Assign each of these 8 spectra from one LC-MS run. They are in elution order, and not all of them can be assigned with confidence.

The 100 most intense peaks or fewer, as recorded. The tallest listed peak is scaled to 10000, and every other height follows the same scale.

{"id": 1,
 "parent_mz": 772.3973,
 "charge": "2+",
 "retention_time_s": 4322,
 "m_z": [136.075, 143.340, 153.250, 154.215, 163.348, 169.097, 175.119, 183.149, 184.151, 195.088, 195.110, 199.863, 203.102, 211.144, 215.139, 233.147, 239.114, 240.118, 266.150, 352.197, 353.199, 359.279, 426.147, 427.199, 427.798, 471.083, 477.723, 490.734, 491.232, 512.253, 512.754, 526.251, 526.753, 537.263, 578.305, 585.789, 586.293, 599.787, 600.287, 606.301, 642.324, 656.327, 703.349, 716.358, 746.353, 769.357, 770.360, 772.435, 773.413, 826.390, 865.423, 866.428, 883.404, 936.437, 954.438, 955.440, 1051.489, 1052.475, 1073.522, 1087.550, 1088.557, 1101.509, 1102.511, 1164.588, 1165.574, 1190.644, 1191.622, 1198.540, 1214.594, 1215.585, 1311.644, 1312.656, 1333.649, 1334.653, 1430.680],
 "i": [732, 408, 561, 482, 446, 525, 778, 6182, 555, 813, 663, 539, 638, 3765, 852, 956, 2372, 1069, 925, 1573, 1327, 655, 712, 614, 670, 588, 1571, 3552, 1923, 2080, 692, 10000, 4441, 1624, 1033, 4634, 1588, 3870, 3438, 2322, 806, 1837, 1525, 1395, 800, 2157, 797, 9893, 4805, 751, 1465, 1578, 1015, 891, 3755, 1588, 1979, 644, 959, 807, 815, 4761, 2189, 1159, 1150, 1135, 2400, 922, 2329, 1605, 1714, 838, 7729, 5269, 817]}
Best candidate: LPPATQAHYGGAFLT (80%)
Ions assigned:
136.08,immonium Y
183.15,a2
184.15,a2 isotope
211.14,b2
215.14,y2-H2O
233.15,y2
266.15,int(PPA)
606.30,int(PATQAH)
656.33,b13^2
865.42,y8
866.43,y8 isotope
1164.59,b12
1165.57,y11
1311.64,b13
1312.66,b13 isotope
1333.65,y13
1334.65,y13 isotope
1430.68,y14

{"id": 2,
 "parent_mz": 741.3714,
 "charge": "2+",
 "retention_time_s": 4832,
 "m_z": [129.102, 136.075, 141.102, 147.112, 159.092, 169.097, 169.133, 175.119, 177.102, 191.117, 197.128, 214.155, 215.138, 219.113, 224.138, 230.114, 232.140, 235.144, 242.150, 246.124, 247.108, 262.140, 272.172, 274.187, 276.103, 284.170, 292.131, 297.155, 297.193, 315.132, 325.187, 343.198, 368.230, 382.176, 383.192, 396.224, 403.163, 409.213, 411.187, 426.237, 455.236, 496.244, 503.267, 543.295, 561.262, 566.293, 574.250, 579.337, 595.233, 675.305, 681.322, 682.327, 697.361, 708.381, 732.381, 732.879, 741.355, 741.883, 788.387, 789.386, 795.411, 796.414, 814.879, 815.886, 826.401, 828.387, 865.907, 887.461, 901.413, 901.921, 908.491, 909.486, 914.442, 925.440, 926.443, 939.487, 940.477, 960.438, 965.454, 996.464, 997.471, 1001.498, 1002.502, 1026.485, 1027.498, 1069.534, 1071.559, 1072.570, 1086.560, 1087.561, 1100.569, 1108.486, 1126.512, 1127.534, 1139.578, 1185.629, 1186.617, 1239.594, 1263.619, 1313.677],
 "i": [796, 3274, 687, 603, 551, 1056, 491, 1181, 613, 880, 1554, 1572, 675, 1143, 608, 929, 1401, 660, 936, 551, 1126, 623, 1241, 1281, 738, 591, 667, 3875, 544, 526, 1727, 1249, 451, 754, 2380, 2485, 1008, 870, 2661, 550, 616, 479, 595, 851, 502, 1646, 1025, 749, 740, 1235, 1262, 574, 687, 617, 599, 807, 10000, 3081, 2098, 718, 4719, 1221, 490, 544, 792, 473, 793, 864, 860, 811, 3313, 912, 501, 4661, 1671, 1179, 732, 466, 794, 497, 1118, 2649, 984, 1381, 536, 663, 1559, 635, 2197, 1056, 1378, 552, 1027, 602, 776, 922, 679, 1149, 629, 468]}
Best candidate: AFYVNVLNEEQR (90%)
Mods: none
Monoisotopic mass: 1480.7310 Da
Bonds covered: 8 of 11
Ions assigned:
136.08,immonium Y
175.12,y1
191.12,a2
219.11,b2
382.18,b3
561.26,y4
675.31,y5
788.39,y6
789.39,y6 isotope
887.46,y7
1001.50,y8
1002.50,y8 isotope
1100.57,y9

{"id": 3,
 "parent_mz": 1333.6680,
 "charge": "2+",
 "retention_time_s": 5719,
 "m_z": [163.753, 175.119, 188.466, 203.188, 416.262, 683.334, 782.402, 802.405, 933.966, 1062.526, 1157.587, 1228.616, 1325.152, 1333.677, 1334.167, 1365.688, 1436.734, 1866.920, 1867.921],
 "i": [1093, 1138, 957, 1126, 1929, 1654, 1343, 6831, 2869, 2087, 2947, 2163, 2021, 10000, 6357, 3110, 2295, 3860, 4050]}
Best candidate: LVQSDGTVPFWAHAGNAIPSSDQIR (90%)
Mods: none
Monoisotopic mass: 2665.3249 Da
Bonds covered: 9 of 24
Protein: Protein ERGIC-53 (LMAN1, P49257)
Peptide ends: one end was not made by the enzyme
Ions assigned:
175.12,y1
416.26,y3
782.40,b8-H2O
802.41,y7
933.97,y17^2
1062.53,y20^2
1157.59,y11
1228.62,y12
1325.15,precursor-NH3^2
1333.68,precursor^2
1365.69,y13
1436.73,y14
1866.92,y17
1867.92,y17 isotope

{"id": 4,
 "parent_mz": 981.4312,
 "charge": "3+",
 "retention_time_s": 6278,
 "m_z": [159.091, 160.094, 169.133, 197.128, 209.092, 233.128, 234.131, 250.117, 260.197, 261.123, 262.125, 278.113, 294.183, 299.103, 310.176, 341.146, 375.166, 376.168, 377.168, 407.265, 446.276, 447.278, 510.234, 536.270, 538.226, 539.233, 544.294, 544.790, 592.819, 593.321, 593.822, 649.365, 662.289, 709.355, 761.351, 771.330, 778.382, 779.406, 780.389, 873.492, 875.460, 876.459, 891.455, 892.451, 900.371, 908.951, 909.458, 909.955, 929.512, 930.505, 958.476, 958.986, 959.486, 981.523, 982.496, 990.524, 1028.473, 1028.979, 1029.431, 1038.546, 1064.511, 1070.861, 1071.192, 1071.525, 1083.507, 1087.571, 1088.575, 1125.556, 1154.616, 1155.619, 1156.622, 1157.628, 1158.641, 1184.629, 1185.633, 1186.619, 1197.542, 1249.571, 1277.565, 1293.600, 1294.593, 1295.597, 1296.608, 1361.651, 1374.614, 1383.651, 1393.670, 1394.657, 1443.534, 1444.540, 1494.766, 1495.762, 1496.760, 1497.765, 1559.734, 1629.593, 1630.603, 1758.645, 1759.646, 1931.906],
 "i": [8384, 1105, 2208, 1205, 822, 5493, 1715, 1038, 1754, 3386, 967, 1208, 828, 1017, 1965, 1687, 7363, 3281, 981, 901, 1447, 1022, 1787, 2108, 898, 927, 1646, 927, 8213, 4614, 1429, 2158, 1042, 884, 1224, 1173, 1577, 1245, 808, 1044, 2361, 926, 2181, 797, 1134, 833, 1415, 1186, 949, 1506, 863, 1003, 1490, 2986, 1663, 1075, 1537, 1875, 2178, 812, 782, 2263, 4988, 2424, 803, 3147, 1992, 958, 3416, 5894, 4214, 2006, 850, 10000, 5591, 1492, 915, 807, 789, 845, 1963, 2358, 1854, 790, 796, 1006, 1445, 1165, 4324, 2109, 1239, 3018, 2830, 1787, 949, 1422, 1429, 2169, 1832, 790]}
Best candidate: KPEDWDEEMD[-18.0106]GEWEPPVIQNPEYK (60%) or KPEDWDEEMDGE[-18.0106]WEPPVIQNPEYK (25%)
Same sequence; the site is what is uncertain.
Protein: Calreticulin (CALR, P27797)
Ions assigned, assuming the first:
159.09,immonium W
160.09,immonium W isotope
294.18,int(PPV)
310.18,y2
341.15,int(NPE)
407.27,int(PPVI)
510.23,int(WEPP)
536.27,y4
544.29,y9^2
592.82,y10^2
593.32,y10^2 isotope
593.82,y10^2 2nd isotope
649.37,int(PPVIQN)
761.35,y6-NH3
771.33,b6
778.38,y6
891.46,y7
892.45,y7 isotope
900.37,b7
990.52,y8
1087.57,y9
1088.58,y9 isotope
1184.63,y10
1185.63,y10 isotope
1443.53,b12
1444.54,b12 isotope
1629.59,b13
1630.60,b13 isotope
1758.65,b14
1759.65,b14 isotope

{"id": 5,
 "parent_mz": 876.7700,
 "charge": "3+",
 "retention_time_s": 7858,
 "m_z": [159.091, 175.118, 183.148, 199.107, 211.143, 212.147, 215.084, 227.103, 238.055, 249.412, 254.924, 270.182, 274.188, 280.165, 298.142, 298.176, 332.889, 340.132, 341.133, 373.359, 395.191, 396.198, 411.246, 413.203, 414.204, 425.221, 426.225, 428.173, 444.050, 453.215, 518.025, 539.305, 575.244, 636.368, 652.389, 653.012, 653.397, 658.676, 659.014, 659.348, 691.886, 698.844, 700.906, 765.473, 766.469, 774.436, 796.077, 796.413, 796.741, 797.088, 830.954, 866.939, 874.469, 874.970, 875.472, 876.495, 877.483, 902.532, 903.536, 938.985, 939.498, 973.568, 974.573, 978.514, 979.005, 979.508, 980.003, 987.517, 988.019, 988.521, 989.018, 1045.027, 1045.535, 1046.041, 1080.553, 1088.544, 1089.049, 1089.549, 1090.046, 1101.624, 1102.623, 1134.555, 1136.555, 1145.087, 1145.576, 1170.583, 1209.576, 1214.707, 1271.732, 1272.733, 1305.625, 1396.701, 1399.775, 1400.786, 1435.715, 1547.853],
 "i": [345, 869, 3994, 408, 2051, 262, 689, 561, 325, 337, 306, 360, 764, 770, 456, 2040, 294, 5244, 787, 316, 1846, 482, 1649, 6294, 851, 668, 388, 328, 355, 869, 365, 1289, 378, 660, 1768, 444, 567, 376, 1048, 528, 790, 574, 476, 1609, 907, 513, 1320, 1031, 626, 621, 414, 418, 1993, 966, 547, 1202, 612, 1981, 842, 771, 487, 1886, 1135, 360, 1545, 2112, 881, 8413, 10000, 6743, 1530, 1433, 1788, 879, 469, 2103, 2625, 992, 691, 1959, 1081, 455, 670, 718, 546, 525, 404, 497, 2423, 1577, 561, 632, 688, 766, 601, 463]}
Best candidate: unidentified

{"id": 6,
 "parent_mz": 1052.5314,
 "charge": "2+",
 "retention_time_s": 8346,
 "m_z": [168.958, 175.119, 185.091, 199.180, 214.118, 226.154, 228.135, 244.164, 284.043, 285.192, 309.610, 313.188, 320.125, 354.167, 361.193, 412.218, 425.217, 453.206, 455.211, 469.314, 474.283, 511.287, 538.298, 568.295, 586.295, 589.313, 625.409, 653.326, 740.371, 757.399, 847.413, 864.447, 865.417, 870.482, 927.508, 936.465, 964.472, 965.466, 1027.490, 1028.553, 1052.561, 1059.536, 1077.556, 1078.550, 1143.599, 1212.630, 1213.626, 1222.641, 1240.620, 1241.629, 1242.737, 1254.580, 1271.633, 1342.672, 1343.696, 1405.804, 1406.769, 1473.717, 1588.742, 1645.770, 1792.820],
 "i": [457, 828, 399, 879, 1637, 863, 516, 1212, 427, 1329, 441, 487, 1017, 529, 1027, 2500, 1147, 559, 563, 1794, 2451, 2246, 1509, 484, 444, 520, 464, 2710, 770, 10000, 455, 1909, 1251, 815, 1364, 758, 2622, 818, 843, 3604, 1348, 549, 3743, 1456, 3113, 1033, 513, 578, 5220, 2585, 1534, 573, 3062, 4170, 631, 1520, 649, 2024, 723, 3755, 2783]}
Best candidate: SLSHIDPDVLYPSLNVTSF (90%)
Mods: none
Monoisotopic mass: 2103.0524 Da
Bonds covered: 7 of 18
Protein: Alpha-1,3/1,6-mannosyltransferase ALG2 (ALG2, Q9H553)
Peptide ends: one end was not made by the enzyme
Ions assigned:
354.17,y3
412.22,int(PSLN)
425.22,b4
453.21,int(SHID)
511.29,int(PSLNV)
538.30,b5
653.33,b6
847.41,y8-NH3
864.45,y8
964.47,b9
1059.54,b10-H2O
1077.56,b10
1212.63,a11
1213.63,a11 isotope
1222.64,y11-NH3
1240.62,b11
1241.63,b11 isotope

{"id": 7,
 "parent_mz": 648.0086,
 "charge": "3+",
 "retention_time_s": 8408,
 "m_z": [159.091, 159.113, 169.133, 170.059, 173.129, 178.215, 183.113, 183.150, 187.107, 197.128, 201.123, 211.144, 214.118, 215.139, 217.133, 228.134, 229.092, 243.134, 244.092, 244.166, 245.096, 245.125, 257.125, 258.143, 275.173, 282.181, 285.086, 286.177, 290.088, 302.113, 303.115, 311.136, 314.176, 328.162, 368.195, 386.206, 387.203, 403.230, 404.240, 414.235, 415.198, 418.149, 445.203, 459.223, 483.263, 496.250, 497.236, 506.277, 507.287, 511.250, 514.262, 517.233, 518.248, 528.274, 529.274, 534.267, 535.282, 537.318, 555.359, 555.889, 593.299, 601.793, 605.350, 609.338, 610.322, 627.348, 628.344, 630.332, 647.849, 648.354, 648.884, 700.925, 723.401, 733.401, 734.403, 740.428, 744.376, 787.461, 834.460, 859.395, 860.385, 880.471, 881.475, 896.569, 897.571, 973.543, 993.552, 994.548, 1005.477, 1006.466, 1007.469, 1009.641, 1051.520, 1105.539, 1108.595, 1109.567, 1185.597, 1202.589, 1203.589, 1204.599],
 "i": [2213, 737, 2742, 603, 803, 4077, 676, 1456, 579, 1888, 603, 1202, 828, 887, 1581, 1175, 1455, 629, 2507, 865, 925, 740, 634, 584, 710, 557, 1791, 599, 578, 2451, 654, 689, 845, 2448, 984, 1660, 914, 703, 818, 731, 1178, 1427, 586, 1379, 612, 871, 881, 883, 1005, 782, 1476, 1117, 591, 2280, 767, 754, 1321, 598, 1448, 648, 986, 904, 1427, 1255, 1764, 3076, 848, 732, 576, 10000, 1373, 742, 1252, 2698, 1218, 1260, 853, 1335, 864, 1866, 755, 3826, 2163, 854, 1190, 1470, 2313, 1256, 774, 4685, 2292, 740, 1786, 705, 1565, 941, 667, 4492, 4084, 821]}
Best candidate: not identified

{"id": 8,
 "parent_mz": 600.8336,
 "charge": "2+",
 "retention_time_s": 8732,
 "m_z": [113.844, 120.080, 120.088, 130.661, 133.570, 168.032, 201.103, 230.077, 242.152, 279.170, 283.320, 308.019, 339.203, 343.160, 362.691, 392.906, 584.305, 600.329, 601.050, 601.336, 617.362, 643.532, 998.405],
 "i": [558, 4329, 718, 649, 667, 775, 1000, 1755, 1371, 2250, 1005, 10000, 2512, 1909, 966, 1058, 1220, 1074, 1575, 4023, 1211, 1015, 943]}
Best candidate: DNLQLPLQFL (85%)
Mods: none
Monoisotopic mass: 1199.6550 Da
Bonds covered: 4 of 9
Protein: NPC intracellular cholesterol transporter 1 (NPC1, O15118)
Peptide ends: one end was not made by the enzyme
Ions assigned:
120.08,immonium F
230.08,b2
279.17,y2
339.20,int(QLP)
343.16,b3
584.31,b5
617.36,y5

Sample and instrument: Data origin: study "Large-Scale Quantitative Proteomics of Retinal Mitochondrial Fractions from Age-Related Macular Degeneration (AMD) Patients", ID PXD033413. The sample material stems from Homo sapiens. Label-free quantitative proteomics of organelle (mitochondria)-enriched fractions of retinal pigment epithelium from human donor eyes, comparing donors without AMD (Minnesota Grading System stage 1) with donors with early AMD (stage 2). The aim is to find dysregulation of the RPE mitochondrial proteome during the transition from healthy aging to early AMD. The sample: material: retinal pigment epithelium, organelle-enriched fraction; clinical group: early AMD (Minnesota Grading System stage 2). The protease here was trypsin. Acquired on Orbitrap Fusion Lumos.